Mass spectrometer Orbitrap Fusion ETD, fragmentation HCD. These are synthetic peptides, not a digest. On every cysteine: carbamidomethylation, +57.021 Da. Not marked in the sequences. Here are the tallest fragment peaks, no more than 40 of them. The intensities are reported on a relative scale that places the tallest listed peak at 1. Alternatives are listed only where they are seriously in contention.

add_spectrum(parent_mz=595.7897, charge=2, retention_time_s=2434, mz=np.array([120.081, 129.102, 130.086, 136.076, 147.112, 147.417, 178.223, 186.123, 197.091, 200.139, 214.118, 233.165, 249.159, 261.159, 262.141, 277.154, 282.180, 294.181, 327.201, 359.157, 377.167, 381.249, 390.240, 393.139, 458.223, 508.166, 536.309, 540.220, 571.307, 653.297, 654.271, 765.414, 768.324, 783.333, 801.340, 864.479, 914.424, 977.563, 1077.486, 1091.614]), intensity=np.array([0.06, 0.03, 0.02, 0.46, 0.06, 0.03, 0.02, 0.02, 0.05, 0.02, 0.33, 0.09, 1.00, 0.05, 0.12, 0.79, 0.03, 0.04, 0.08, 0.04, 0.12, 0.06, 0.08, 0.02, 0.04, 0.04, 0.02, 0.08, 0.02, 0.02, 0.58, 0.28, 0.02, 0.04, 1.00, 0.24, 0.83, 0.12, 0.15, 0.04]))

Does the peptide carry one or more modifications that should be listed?
None to report.

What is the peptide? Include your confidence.
1. LYIFGGYDDK - 99%

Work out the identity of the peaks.
imm. F = 120.08; y1-H2O = 129.10; y1-NH3 = 130.09; imm. Y = 136.08; y1 = 147.11; int(IF-CO) = 233.17; a2 = 249.16; int(IF) = 261.16; y2 = 262.14; b2 = 277.15; y3-H2O = 359.16; y3 = 377.17; b3 = 390.24; int(GGYD) = 393.14; y6 = 654.27; y7-H2O = 783.33; y7 = 801.34; y8 = 914.42; y9 = 1077.49
Apparently also in the isolation window: VNIVTQEIFK (2+), giving b2 = 214.12; y2 = 294.18; b3 = 327.20; y4 = 536.31; y6 = 765.41; y7 = 864.48; y8 = 977.56; y9 = 1091.61